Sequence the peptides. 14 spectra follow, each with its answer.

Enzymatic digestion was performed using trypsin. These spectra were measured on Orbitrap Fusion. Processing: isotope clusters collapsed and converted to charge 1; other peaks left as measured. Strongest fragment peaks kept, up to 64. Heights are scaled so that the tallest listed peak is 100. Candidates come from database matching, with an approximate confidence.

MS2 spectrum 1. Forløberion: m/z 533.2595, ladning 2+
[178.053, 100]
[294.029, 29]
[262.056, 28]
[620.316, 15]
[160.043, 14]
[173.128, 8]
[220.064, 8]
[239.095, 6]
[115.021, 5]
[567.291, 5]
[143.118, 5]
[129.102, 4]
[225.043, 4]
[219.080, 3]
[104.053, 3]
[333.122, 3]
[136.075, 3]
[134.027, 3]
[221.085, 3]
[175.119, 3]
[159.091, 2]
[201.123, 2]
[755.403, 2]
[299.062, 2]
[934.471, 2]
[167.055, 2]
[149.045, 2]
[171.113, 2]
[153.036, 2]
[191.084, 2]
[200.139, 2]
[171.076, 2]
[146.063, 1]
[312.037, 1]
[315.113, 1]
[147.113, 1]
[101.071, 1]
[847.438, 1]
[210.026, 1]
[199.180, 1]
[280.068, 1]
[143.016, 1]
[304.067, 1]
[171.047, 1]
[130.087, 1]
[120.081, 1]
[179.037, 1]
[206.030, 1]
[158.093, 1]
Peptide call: MSNLPNFSR (prob. 0.90)
Fragment ions:
620.316: y5
219.080: b2
104.053: imm(M)
333.122: b3
175.119: y1
934.471: y8
191.084: a2
315.113: b3-H2O
847.438: y7
120.081: imm(F)
158.093: y1-NH3

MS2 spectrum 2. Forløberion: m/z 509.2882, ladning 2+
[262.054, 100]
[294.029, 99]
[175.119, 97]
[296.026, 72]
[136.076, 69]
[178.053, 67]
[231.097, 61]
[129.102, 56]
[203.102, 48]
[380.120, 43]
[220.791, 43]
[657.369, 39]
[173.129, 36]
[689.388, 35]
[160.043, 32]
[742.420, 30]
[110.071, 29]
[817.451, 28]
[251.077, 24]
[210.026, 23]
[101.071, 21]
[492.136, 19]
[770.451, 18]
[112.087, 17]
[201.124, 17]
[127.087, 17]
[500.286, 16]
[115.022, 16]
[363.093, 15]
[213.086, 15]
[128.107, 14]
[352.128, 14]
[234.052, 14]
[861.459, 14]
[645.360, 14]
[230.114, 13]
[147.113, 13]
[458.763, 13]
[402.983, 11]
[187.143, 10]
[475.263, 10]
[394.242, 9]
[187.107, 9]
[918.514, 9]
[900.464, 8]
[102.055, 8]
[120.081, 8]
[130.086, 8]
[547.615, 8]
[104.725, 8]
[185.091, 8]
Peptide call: VTQTLNVSR (prob. 0.99)
Fragment ions:
175.119: y1
657.369: b6
173.129: a2
689.388: y6
817.451: y7
101.071: imm(Q)
112.087: imm(R-NH3)
201.124: b2
500.286: parent-H2O²⁺
475.263: y4
918.514: y8

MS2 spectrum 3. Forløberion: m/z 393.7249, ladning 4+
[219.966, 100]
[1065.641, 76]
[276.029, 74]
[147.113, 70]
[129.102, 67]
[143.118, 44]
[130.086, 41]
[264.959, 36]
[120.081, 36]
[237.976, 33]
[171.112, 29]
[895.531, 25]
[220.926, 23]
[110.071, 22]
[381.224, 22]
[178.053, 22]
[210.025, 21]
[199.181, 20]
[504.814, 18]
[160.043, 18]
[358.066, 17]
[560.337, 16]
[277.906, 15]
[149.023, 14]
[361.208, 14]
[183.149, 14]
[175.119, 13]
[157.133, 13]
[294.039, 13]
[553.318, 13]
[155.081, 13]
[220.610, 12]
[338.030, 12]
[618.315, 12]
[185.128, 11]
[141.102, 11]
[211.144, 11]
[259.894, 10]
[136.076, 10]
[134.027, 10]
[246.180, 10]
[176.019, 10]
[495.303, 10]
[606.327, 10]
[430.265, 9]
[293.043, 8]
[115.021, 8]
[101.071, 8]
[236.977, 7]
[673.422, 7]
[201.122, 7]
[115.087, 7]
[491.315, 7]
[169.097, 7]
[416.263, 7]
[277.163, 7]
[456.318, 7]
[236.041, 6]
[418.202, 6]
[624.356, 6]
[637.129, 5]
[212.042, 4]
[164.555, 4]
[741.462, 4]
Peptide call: ELRPQQVPAHLQR (prob. 0.90)
Fragment ions:
110.071: imm(H)
381.224: b3-H2O
361.208: y6²⁺
175.119: y1
553.318: y4
606.327: b5-H2O
101.071: imm(Q)
416.263: y3
277.163: y4²⁺

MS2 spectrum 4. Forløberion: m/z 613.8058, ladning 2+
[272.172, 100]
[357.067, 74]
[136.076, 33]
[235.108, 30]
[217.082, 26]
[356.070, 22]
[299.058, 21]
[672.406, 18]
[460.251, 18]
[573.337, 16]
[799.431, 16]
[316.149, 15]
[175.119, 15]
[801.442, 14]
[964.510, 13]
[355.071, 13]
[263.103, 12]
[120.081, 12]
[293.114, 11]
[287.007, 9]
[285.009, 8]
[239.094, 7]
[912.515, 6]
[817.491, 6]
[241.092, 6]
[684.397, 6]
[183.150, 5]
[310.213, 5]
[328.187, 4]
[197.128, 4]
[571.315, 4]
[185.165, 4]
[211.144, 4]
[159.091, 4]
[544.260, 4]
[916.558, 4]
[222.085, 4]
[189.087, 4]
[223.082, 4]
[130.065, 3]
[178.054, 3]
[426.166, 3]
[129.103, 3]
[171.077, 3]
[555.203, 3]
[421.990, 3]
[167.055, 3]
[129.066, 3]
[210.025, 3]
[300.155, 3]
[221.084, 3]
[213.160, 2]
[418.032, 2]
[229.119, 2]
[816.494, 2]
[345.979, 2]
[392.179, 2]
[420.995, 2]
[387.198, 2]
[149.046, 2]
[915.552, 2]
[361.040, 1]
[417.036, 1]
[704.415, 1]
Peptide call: DFYEVLGVER (prob. 0.99)
Fragment ions:
136.076: imm(Y)
235.108: a2
672.406: y6
460.251: y4
573.337: y5
175.119: y1
801.442: y7
964.510: y8
263.103: b2
120.081: imm(F)
426.166: b3
555.203: b4
392.179: internal YEV

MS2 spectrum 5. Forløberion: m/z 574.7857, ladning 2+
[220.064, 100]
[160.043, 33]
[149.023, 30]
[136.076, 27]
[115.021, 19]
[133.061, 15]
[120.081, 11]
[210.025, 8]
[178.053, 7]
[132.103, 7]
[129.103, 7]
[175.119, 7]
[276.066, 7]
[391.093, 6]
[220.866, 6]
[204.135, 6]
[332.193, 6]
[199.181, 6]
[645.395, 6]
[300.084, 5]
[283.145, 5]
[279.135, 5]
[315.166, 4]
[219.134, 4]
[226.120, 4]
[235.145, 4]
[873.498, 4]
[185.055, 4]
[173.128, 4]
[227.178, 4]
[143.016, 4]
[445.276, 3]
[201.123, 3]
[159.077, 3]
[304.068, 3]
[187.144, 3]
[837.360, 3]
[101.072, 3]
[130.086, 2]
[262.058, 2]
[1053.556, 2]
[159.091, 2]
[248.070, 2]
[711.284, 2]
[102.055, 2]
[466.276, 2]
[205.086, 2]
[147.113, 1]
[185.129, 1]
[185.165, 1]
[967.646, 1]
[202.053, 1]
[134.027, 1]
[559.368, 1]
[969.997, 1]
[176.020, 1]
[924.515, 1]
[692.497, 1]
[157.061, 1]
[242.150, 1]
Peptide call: DC(cam)DLSIIQGK (prob. 0.90)
Fragment ions:
129.103: y1-H2O
276.066: b2
391.093: b3
204.135: y2
332.193: y3
645.395: y6
315.166: y3-NH3
873.498: y8
445.276: y4
101.072: imm(Q)
130.086: y1-NH3
248.070: a2
147.113: y1

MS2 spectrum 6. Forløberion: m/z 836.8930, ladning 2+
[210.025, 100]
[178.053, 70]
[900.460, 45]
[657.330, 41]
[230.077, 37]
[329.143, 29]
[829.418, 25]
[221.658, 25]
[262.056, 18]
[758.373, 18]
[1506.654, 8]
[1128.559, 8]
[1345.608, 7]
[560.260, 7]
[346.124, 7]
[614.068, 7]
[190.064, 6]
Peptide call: NDVSEEVAATPGQEAR (prob. 0.90)
Fragment ions:
900.460: y9
657.330: y6
230.077: b2
329.143: b3
829.418: y8
758.373: y7
1128.559: y11
346.124: internal SEE

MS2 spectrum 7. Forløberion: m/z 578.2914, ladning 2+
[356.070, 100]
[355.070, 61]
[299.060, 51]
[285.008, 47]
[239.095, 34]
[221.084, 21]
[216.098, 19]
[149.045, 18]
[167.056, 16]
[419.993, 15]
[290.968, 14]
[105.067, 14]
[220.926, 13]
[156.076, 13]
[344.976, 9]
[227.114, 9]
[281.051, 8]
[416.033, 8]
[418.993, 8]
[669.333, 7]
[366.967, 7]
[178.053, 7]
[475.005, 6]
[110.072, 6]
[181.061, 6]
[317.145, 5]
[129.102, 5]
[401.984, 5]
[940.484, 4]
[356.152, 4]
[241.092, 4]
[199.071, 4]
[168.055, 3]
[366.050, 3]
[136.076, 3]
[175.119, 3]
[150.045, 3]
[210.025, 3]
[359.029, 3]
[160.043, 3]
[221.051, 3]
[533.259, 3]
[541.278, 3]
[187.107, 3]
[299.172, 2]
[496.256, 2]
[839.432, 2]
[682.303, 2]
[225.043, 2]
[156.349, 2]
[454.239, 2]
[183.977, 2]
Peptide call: SQTGLGASGAVAH (prob. 0.90)
Fragment ions:
216.098: b2
156.076: y1
227.114: y2
669.333: y8
110.072: imm(H)
317.145: b3
940.484: y11
356.152: b4-H2O
199.071: b2-NH3
541.278: y6
839.432: y10
454.239: y5

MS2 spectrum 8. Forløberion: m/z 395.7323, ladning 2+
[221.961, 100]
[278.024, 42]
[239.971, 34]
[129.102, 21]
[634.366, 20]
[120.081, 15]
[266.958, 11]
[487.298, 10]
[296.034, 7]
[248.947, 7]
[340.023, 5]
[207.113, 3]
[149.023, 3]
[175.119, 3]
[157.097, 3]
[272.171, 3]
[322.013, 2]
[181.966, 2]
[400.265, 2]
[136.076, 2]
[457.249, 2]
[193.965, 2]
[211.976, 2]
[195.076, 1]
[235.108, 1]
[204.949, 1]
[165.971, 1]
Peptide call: GVFSKPR (prob. 0.99)
Fragment ions:
129.102: a2
634.366: y5
120.081: imm(F)
487.298: y4
175.119: y1
157.097: b2
272.171: y2
400.265: y3

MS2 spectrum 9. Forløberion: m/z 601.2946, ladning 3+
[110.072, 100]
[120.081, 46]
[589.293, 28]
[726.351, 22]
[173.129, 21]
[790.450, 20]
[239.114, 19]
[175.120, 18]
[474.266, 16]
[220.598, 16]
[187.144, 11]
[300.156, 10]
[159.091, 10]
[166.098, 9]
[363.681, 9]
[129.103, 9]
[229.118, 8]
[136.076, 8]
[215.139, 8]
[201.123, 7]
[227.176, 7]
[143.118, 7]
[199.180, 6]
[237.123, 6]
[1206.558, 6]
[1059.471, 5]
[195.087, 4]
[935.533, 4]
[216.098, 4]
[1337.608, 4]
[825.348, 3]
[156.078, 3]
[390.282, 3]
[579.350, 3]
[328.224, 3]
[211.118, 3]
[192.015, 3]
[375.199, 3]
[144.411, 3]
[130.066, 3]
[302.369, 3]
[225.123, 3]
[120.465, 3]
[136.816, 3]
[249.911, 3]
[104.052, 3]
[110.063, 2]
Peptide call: HTLLMFDAFHDVAER (prob. 0.99)
Fragment ions:
110.072: imm(H)
120.081: imm(F)
589.293: y5
726.351: y6
239.114: b2
175.120: y1
474.266: y4
187.144: internal TL-CO
300.156: internal VAE
363.681: y6²⁺
215.139: internal TL
227.176: internal LL
199.180: internal LL-CO
1206.558: y10
1059.471: y9
1337.608: y11
328.224: internal TLL
211.118: a2
375.199: y3
104.052: imm(M)

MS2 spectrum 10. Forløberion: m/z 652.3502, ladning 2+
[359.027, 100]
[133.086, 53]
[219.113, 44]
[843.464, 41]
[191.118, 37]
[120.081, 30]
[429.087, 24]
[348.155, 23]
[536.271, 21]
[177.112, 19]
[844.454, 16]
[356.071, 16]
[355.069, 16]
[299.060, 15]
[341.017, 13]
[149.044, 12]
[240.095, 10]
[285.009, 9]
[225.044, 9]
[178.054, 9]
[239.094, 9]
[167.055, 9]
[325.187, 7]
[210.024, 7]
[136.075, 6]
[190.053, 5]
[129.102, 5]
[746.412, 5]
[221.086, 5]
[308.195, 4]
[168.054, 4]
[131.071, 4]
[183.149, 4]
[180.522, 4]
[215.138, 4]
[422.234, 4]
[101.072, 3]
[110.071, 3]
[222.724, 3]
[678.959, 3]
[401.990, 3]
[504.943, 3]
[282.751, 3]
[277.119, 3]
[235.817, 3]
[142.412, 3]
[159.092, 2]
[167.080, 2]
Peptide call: AFELPPLPYEK (prob. 0.99)
Fragment ions:
219.113: b2
843.464: y7
191.118: a2
120.081: imm(F)
348.155: b3
536.271: y4
325.187: y5²⁺
136.075: imm(Y)
129.102: y1-H2O
746.412: y6
308.195: internal LPP
422.234: y7²⁺

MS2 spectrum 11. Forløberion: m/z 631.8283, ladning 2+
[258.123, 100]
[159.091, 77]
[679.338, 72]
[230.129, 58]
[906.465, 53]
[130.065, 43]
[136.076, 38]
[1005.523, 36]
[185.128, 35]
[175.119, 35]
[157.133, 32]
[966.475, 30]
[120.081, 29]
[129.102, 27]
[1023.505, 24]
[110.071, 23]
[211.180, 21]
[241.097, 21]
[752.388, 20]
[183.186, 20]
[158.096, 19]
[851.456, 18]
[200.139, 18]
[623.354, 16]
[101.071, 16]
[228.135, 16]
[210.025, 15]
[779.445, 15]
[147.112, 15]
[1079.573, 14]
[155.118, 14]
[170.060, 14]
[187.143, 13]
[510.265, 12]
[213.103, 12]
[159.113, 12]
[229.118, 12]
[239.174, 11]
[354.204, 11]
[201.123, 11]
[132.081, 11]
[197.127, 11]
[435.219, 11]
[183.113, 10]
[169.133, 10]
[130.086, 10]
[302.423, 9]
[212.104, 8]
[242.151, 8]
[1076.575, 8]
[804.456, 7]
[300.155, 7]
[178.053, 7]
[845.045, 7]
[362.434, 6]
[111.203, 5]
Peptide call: WAVGGLPFSSNK (prob. 0.99)
Fragment ions:
258.123: b2
159.091: imm(W)
679.338: y6
230.129: a2
906.465: y9
1005.523: y10
120.081: imm(F)
129.102: y1-H2O
228.135: internal AVG
147.112: y1
435.219: y4
130.086: y1-NH3
1076.575: y11

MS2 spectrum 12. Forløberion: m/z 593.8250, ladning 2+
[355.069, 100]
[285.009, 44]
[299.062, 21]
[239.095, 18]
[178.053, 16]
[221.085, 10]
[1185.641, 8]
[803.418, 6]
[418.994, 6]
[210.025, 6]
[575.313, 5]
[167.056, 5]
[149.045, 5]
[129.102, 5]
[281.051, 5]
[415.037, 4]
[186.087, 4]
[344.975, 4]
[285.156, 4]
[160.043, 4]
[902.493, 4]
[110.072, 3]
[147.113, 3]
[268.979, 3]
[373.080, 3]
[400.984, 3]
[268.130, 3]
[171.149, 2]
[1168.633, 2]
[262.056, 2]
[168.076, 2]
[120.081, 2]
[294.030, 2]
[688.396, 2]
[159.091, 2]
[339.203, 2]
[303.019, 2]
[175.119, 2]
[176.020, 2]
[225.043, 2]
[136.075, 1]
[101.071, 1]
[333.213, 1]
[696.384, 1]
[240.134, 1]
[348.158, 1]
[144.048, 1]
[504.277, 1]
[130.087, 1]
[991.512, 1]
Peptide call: QGVVDIATNAAK (prob. 0.90)
Fragment ions:
803.418: y8
575.313: y6
129.102: y1-H2O
186.087: b2
285.156: b3
902.493: y9
147.113: y1
268.130: b3-NH3
168.076: b2-H2O
688.396: y7
101.071: a1
504.277: y5
130.087: y1-NH3

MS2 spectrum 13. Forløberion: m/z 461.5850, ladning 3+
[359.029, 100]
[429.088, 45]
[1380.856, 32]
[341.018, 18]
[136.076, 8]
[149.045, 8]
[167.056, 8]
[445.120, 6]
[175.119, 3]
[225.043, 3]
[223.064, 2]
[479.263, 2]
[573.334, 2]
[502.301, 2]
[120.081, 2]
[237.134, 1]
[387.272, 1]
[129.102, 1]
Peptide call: VHIEPAYADLVR (prob. 0.90)
Fragment ions:
136.076: imm(Y)
175.119: y1
479.263: b4
573.334: y5
502.301: y4
237.134: b2
387.272: y3

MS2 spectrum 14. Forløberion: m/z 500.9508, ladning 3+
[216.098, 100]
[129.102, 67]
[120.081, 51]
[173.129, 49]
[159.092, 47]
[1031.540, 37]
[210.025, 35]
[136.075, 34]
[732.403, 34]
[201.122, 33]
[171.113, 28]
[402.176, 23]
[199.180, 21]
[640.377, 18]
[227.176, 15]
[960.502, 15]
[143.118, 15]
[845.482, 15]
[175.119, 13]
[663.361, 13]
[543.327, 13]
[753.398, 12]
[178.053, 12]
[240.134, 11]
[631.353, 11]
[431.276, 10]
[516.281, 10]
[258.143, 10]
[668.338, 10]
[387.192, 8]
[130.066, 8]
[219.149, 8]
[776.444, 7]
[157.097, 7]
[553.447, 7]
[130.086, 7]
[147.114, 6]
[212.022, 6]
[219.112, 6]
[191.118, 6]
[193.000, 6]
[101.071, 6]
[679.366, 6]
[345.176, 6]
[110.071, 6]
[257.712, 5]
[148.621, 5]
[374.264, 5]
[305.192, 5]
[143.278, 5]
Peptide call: LGVTVADLTAEQRK (prob. 0.99)
Fragment ions:
129.102: y1-H2O
1031.540: y9
732.403: y6
171.113: b2
960.502: y8
143.118: a2
845.482: y7
240.134: internal GVT-H2O
631.353: y5
431.276: y3
516.281: y9²⁺
258.143: internal GVT
130.086: y1-NH3
147.114: y1
101.071: imm(Q)